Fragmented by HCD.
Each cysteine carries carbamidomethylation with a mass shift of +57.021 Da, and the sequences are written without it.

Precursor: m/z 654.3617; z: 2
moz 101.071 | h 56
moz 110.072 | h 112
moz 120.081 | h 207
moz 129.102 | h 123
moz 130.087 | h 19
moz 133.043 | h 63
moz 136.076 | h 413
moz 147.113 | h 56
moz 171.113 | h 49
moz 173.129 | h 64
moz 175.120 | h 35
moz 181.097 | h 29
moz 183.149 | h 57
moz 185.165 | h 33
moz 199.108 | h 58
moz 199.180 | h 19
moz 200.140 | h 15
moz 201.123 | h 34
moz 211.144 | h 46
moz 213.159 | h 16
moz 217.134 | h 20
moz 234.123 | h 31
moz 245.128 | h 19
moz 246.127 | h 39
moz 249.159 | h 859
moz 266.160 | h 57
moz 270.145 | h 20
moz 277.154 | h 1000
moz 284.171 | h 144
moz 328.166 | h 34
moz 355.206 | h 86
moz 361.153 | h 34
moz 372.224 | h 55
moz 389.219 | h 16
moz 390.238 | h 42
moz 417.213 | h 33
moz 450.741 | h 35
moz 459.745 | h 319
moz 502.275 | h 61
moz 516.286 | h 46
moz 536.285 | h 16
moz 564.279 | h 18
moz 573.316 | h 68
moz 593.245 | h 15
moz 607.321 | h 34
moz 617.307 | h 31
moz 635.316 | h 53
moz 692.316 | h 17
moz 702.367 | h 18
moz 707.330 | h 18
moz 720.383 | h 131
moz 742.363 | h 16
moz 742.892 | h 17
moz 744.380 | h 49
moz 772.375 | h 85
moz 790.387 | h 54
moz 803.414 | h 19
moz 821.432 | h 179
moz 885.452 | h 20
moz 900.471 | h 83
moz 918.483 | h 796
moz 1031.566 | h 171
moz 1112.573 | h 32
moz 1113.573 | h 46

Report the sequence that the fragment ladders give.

Precursor m/z = 654.3617, charge = 2+, neutral mass = 1306.709 Da.

y ladder from the C-terminus, baseline water + proton = 19.018:
y1 147.113: +128.095 = K
y2 284.171: +137.058 = H
y3 355.206: +71.035 = A
y4 502.275: +147.069 = F
y5 573.316: +71.041 = A
y6 720.383: +147.067 = F
y7 821.432: +101.049 = T
y8 918.483: +97.051 = P
y9 1031.566: +113.083 = L/I
MH+ exceeds the last y ion by 276.15, corresponding to a gap that fits L/I + Y (order open)

b ions in order from the N-terminus, measured from a proton (1.007):
b2 277.154: +276.147 = a gap that fits L/I + Y (order open)
b3 390.238: +113.084 = L/I

Sequence with mass gaps: [276.147 Da]LPTFAFAHK. L is written for L/I.

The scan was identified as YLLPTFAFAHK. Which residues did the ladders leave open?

276.147 Da is YL, whose residues add up to 276.147.
Peptide mass: 1306.707 Da (calculated).

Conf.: secure
Annotated peaks: 110.072 (immonium H), 120.081 (immonium F), 129.102 (y1-H2O), 130.087 (y1-NH3), 136.076 (immonium Y), 147.113 (y1), 171.113 (int(PT-CO)), 181.097 (int(PT-H2O)), 183.149 (int(LP-CO)), 199.108 (int(PT)), 211.144 (int(LP)), 249.159 (a2), 266.160 (y2-H2O), 277.154 (b2), 284.171 (y2), 355.206 (y3), 372.224 (b3-H2O), 390.238 (b3), 417.213 (int(PTFA)), 450.741 (y8-H2O++), 459.745 (y8++), 502.275 (y4), 516.286 (y9++), 564.279 (int(PTFAF)), 573.316 (y5), 635.316 (int(PTFAFA)), 720.383 (y6), 803.414 (y7-H2O), 821.432 (y7), 900.471 (y8-H2O), 918.483 (y8), 1031.566 (y9)